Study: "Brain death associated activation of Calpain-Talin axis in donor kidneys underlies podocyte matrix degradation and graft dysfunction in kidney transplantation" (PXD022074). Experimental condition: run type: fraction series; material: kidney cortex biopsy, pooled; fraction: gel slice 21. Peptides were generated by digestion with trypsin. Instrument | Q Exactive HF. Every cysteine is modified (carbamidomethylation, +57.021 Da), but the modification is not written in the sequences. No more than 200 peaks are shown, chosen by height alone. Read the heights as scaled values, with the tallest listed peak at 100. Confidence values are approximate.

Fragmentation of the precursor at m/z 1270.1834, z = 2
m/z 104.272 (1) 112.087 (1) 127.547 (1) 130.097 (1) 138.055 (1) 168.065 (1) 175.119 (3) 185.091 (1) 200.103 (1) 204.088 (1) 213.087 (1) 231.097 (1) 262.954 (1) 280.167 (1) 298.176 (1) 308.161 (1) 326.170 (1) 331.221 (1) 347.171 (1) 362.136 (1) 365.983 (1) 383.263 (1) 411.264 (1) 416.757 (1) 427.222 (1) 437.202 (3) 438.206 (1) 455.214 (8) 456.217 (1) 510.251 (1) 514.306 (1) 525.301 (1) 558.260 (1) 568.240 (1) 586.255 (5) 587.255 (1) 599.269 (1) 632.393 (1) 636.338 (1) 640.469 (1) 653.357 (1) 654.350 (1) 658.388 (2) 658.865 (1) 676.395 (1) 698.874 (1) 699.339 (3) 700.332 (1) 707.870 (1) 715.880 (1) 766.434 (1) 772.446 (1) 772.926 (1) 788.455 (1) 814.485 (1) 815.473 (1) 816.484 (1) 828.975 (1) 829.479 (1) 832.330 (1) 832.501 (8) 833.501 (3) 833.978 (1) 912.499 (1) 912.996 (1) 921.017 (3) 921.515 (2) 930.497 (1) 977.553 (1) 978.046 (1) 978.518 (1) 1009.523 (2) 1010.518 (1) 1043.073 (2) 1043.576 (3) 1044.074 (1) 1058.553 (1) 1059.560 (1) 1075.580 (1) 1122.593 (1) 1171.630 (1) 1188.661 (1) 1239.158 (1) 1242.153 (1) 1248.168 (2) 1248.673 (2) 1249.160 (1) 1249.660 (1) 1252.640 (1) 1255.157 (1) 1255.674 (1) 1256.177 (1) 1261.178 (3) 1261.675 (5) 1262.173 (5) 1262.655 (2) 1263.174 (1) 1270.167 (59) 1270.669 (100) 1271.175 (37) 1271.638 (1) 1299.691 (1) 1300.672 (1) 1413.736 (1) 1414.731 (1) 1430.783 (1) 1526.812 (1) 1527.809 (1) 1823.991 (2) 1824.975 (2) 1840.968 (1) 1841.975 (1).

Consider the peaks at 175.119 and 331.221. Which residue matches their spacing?
The gap equals 156.102 and corresponds to arginine (R), which has a residue mass of 156.101.

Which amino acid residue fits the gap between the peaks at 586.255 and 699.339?
The separation is 113.084, consistent with leucine or isoleucine (L/I) at residue mass 113.084.

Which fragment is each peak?
- immonium R-NH3, 112.087
- y1, 175.119
- PS internal, 185.091
- TE-H2O internal, 213.087
- TE internal, 231.097
- a3, 298.176
- b3-H2O, 308.161
- b3, 326.170
- y2, 331.221
- TEM internal, 362.136
- LPSI internal, 411.264
- a4, 427.222
- b4-H2O, 437.202
- b4-H2O 13C, 438.206
- b4, 455.214
- b4 13C, 456.217
- y4-NH3, 514.306
- PSILN internal, 525.301
- a5, 558.260
- b5-H2O, 568.240
- b5, 586.255
- b5 13C, 587.255
- y5, 632.393
- y12++, 658.865
- b6, 699.339
- y13++, 715.880
- y14++, 772.446
- y7-H2O, 814.485
- y7-NH3, 815.473
- y15++, 828.975
- y15++ 13C, 829.479
- y7, 832.501
- y7 13C, 833.501
- y17-NH3++, 912.499
- y17-NH3++ 13C, 912.996
- y17++, 921.017
- y17++ 13C, 921.515
- y8-NH3, 930.497
- y18++, 977.553
- y19++, 1043.073
- y19++ 13C, 1043.576
- y19++ 13C2, 1044.074
- y10-NH3, 1058.553
- y10-NH3 13C, 1059.560
- y10, 1075.580
- y11-NH3, 1171.630
- y11, 1188.661
- parent-H2O++, 1261.178
- parent-NH3++, 1261.675
- parent-NH3++ 13C, 1262.173
- y12-NH3, 1299.691
- y13-NH3, 1413.736
- y13-NH3 13C, 1414.731
- y13, 1430.783
- y14-NH3, 1526.812
- y14-NH3 13C, 1527.809
- y17-NH3, 1823.991

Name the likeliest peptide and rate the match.
[Gln->pyro-Glu]-QLTEMLPSILNQLGADSLTSLRR
Estimated confidence: secure, 99%
Other candidates: none

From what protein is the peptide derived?
Transcription factor BTF3 (BTF3, P20290), residues 142 to 164.

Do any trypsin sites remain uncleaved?
1, located after R22.